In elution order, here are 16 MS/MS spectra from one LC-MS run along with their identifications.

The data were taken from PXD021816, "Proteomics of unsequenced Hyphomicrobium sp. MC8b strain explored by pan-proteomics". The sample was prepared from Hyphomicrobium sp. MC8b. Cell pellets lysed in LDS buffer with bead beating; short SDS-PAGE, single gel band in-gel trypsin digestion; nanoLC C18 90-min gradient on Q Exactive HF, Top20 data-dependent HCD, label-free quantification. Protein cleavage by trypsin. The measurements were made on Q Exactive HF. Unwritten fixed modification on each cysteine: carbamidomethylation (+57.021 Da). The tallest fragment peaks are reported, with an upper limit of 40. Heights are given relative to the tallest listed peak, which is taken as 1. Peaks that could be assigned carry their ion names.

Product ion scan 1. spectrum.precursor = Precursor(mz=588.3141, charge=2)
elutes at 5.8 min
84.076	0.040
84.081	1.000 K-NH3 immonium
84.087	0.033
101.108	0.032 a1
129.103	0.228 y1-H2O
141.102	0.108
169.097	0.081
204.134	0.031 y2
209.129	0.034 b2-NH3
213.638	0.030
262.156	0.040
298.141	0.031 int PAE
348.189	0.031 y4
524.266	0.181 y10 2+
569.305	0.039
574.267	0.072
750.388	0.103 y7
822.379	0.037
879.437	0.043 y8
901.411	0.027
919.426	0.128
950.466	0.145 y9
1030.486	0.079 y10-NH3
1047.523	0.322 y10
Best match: KPAEVRM(+15.99)GSGK
ID confidence: very high, 99%
Chemical formula: C48H86N16O16S
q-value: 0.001
Precursor neutral mass: 1174.614 Da
Order not shown by the fragments: V5-M7, G8-S9, G10-K11

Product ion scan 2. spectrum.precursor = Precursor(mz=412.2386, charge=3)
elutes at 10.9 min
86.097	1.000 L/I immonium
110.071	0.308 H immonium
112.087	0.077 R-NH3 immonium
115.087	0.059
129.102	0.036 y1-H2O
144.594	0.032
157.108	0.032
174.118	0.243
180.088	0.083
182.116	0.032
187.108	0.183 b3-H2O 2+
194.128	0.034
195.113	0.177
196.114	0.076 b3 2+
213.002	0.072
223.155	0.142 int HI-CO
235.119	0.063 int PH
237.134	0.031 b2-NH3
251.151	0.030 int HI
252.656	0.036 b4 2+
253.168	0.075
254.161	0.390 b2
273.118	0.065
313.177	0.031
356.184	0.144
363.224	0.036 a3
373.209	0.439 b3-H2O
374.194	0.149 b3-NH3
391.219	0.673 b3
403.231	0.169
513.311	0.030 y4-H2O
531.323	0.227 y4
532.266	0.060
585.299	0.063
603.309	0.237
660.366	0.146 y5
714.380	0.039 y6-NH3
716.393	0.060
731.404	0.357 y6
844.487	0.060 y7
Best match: RPHIAELRDK
ID confidence: very high, 99%
Chemical formula: C53H91N19O15
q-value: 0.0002
Precursor neutral mass: 1233.694 Da
Order not shown by the fragments: R1-P2, L7-K10

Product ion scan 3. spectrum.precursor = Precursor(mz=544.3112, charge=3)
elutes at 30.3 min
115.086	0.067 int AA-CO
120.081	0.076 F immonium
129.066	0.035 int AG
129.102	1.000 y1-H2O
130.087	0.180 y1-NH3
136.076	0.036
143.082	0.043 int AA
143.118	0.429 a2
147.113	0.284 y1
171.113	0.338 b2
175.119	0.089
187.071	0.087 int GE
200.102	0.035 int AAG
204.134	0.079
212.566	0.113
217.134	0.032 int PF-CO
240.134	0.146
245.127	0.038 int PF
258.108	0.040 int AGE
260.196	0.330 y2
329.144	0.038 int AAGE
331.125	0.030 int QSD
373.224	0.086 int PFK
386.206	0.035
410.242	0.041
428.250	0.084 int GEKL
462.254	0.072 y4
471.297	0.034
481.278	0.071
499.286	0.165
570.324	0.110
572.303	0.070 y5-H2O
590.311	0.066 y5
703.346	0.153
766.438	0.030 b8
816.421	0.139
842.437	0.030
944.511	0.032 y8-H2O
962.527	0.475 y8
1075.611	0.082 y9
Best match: VAAGEKLPFKQSDIK
ID confidence: very high, 99%
Chemical formula: C74H123N19O22
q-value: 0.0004
Precursor neutral mass: 1629.912 Da
Order not shown by the fragments: V1-A2, A3-K6, F9-K10, S12-D13

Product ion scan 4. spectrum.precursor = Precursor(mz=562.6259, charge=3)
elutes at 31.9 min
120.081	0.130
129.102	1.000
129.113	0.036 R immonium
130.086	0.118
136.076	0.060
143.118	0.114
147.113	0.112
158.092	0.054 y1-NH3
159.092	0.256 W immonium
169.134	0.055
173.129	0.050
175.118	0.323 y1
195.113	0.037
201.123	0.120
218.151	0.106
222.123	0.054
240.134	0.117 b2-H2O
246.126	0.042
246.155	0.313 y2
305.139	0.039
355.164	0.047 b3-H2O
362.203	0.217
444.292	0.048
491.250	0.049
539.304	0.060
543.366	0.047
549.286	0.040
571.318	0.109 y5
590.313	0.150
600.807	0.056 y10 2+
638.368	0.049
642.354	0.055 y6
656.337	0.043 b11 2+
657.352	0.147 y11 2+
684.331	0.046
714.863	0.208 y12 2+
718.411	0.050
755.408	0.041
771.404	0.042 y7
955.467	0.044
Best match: EKDLSWREAPVEAR
ID confidence: very high, 99%
Chemical formula: C73H116N22O24
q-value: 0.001
Precursor neutral mass: 1684.856 Da
Order not shown by the fragments: E1-K2, S5-R7, P10-V11

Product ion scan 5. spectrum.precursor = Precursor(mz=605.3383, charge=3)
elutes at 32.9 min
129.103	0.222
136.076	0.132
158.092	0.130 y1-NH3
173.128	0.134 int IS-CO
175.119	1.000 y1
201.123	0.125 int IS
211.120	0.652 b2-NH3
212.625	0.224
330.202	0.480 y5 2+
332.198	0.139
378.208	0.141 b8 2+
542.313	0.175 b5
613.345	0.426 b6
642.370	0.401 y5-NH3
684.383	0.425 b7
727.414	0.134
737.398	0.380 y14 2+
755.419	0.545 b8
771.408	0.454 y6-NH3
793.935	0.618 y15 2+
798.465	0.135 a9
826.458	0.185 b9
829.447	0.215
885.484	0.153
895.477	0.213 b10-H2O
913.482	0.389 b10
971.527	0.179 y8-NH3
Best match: ARISNAAAASIETINRR
ID confidence: very high, 99%
Chemical formula: C74H132N28O25
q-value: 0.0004
Precursor neutral mass: 1812.993 Da
Order not shown by the fragments: A1-R2, S4-N5, I11-E12, T13-R16

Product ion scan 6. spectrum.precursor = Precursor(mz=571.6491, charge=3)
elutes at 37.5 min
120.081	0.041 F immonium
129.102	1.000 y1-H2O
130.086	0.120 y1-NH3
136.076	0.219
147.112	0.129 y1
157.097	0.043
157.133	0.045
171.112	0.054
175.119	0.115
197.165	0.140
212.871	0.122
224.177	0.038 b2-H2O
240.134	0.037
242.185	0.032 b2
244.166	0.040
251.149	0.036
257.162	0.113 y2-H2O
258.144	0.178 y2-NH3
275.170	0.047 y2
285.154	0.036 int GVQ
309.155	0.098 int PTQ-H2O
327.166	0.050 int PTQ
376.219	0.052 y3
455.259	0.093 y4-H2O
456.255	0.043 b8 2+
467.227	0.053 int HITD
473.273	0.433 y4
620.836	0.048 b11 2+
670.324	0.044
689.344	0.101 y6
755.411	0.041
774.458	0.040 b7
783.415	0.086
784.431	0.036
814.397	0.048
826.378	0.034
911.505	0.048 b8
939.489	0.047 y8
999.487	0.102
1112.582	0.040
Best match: KIGVQFTHITDPTQK
ID confidence: very high, 99%
Chemical formula: C77H125N21O23
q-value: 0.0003
Precursor neutral mass: 1711.925 Da
Order not shown by the fragments: K1-I2, G3-T7, T10-D11

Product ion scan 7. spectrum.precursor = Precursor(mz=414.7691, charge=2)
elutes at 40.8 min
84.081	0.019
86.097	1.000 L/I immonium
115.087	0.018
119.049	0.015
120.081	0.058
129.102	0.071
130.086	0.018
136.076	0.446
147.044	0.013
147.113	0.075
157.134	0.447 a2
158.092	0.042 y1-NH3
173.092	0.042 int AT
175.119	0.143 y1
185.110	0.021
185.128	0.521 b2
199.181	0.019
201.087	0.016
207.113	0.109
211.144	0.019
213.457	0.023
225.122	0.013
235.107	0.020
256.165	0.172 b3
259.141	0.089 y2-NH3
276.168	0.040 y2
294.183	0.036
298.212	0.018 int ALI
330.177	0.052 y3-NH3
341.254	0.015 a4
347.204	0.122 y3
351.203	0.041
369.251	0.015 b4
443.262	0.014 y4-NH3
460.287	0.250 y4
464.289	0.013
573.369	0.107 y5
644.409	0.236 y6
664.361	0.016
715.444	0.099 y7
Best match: LAALIATR
ID confidence: very high, 99%
Chemical formula: C37H69N11O10
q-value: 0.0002
Precursor neutral mass: 827.524 Da
Order not shown by the fragments: none

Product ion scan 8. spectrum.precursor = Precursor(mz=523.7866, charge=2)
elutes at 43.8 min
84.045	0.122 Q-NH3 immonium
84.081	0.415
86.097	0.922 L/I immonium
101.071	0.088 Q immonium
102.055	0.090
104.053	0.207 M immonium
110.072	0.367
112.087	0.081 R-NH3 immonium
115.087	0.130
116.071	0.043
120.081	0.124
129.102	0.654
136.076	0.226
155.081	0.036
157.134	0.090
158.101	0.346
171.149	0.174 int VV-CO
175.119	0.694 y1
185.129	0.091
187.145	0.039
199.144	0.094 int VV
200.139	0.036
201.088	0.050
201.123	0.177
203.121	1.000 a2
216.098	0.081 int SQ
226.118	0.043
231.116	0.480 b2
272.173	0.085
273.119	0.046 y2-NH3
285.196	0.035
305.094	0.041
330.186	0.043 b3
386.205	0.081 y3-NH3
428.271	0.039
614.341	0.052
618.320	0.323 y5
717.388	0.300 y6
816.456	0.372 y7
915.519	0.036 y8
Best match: MVVVSQLDR
ID confidence: very high, 99%
Chemical formula: C44H79N13O14S
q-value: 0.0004
Precursor neutral mass: 1045.559 Da
Order not shown by the fragments: S5-D8

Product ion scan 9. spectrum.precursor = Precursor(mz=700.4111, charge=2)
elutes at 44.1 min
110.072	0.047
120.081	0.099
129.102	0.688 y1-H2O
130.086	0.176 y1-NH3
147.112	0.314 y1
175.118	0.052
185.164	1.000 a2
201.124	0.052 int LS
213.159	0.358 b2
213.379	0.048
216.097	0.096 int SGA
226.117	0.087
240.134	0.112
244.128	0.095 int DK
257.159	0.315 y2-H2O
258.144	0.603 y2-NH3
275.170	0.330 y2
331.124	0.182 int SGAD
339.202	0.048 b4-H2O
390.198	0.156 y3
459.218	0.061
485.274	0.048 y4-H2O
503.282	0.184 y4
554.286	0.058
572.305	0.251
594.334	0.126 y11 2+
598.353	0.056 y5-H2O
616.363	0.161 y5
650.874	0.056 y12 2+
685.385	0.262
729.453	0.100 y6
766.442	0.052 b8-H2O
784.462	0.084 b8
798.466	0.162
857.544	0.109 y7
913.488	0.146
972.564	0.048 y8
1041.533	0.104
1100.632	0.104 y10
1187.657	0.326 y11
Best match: VLSGADKIILDQK
ID confidence: very high, 99%
Chemical formula: C62H110N16O20
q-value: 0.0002
Precursor neutral mass: 1398.808 Da
Order not shown by the fragments: G4-A5

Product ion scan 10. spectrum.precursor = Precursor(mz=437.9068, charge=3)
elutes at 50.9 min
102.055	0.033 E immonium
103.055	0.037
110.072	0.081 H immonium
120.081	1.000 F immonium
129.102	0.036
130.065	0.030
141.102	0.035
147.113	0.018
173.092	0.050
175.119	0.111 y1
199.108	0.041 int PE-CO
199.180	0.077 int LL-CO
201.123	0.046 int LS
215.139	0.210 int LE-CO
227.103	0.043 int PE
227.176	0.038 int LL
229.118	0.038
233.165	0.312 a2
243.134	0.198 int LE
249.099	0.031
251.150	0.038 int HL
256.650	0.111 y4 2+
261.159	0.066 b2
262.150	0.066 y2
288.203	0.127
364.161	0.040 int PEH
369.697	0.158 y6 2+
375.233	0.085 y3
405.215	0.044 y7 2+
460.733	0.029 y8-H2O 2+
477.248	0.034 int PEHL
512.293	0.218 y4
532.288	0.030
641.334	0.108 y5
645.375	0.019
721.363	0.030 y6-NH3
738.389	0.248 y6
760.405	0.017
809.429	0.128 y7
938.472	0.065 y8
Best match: FLLEAPEHLSR
ID confidence: very high, 99%
Chemical formula: C60H94N16O17
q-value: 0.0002
Precursor neutral mass: 1310.699 Da
Order not shown by the fragments: F1-L2

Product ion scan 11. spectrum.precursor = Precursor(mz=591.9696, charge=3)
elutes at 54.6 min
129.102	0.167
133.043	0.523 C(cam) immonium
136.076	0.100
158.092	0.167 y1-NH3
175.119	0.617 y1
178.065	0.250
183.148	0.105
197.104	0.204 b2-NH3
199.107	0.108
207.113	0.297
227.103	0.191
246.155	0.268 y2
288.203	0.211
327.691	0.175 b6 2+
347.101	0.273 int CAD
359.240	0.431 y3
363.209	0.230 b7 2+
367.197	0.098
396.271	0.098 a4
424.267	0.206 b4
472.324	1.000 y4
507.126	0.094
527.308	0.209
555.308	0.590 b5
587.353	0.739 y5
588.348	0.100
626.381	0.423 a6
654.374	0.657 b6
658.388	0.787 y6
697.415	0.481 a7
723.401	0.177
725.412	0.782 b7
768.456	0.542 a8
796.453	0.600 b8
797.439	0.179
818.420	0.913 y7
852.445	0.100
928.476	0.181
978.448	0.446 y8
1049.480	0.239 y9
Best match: GRPIMVAACCADILAR
ID confidence: very high, 99%
Chemical formula: C73H128N24O21S3
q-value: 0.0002
Precursor neutral mass: 1772.887 Da
Order not shown by the fragments: G1-I4

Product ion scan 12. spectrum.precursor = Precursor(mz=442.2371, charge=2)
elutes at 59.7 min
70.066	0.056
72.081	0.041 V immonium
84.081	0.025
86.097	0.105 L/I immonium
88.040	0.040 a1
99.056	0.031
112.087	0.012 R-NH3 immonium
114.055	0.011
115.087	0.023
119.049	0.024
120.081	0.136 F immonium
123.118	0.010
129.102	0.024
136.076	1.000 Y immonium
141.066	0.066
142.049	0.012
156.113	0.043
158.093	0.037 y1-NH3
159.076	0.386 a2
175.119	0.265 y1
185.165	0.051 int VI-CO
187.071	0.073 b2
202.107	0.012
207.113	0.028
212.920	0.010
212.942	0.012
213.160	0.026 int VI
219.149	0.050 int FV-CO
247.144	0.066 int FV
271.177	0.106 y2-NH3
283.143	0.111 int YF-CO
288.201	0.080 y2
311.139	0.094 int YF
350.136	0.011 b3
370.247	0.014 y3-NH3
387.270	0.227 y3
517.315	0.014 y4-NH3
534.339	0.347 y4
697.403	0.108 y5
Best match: DAYFVIR
ID confidence: very high, 99%
Chemical formula: C42H62N10O11
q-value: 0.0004
Precursor neutral mass: 882.460 Da
Order not shown by the fragments: D1-A2

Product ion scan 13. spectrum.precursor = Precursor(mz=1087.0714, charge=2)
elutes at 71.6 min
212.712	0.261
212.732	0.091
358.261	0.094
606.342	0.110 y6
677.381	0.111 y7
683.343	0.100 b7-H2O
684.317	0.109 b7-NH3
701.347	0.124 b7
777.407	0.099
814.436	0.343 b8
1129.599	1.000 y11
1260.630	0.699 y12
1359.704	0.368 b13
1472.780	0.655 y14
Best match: LSDTANVLVMPAFHAASISTK
ID confidence: high, 90%
Chemical formula: C96H157N25O30S
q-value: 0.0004
Precursor neutral mass: 2172.128 Da
Order not shown by the fragments: L1-V7, P11-F13, A16-K21

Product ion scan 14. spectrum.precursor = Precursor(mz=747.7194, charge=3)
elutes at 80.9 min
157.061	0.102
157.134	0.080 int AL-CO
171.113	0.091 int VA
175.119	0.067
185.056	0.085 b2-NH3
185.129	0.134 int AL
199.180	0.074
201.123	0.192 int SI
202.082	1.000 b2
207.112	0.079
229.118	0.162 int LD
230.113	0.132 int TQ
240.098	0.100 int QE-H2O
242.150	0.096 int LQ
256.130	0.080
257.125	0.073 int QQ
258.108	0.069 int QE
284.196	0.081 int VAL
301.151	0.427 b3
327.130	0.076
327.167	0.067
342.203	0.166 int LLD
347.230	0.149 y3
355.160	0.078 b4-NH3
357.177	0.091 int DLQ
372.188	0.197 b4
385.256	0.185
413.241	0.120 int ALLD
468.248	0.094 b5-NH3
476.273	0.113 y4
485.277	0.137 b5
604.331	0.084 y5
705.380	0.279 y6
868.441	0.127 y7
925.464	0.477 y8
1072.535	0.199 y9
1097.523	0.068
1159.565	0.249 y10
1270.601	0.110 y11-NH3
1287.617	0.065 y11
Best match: SNVALLDLQQSFGYTQESIK
ID confidence: very high, 99%
Chemical formula: C99H157N25O34
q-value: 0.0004
Precursor neutral mass: 2240.136 Da
Order not shown by the fragments: S1-N2, L6-Q9, S18-K20

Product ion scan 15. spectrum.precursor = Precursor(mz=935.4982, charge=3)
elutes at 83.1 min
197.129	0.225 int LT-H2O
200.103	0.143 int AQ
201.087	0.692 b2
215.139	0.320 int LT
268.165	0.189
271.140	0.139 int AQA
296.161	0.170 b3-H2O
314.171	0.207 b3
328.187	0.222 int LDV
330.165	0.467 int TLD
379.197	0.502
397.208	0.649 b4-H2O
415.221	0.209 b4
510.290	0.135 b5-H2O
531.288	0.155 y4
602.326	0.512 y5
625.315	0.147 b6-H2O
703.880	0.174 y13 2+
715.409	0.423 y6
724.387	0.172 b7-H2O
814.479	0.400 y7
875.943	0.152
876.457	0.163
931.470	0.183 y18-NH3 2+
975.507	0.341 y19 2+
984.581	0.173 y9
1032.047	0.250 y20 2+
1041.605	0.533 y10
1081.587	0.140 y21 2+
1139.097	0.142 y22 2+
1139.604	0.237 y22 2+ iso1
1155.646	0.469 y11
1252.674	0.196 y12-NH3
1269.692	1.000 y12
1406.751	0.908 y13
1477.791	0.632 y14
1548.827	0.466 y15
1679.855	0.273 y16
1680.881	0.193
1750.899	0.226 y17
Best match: EALTLDVLAQAMAAHNNGGIVIAQVER
ID confidence: very high, 99%
Chemical formula: C120H202N36O39S
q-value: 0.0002
Precursor neutral mass: 2803.473 Da
Order not shown by the fragments: E1-A2, A9-Q10, G19-I20, Q24-R27

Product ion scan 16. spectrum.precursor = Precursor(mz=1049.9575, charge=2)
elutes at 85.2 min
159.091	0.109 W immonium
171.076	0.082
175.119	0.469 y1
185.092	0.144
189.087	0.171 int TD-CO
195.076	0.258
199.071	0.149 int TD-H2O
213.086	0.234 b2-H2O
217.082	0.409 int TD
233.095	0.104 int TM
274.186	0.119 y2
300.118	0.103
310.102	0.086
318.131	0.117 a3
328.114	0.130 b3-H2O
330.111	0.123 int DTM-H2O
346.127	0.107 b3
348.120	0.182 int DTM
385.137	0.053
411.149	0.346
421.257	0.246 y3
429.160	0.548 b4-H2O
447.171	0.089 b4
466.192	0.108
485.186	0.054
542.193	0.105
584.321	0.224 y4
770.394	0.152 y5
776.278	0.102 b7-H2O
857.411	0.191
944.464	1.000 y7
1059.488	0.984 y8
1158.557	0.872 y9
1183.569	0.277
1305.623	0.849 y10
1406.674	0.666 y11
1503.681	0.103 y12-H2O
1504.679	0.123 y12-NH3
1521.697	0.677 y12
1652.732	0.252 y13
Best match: ETDTMDTFVDSSWYFVR
ID confidence: very high, 99%
Chemical formula: C94H131N21O32S
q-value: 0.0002
Precursor neutral mass: 2097.900 Da
Order not shown by the fragments: E1-D3